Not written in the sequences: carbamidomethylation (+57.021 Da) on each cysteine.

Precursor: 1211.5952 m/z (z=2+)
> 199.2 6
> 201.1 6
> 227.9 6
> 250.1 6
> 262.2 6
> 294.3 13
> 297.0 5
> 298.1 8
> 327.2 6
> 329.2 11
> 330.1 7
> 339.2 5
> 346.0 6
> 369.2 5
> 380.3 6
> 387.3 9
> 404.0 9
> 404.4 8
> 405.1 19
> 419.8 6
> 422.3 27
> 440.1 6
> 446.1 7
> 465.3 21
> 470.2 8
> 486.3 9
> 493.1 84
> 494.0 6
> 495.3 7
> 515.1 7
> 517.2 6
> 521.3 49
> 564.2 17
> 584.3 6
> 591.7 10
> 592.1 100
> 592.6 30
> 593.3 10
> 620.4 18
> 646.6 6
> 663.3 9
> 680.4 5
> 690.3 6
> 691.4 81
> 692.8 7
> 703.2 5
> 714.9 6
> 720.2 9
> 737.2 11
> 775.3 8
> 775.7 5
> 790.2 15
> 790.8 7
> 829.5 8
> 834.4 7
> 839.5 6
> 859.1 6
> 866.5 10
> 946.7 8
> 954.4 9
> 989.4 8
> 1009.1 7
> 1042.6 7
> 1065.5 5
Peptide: SLQADTTNTDTALTTLEEALADK, 90%
Elemental formula: C100H168N26O43 | Calculated monoisotopic mass: 2421.1759 Da | Precursor mass error: -0.0 ppm | Matched intensity: 8% | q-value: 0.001 | Measured neutral mass: 2421.176 Da | Order taken from the database: S1-L2, A4-D5, T6-T14, T15-L16, L20-A21, D22-K23
Assigned peaks:
201.1: b2
262.2: y2
329.2: b3
446.1: y4
515.1: b5
517.2: y5
775.3: y7
954.4: y18++
989.4: y9

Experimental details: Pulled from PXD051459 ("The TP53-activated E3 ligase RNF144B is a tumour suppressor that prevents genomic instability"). Sample origin: Mus musculus. The sample: material: oncogene-expressing (E1A, HRas G12V) mouse embryonic fibroblasts; genotype: control shRNA (Renilla); medium: DMEM with 10% FBS. Peptides were produced with trypsin as the protease. Spectra were acquired by HCD fragmentation; the instrument was Orbitrap Eclipse. MS2 resolution: low (0.5 m/z tolerance).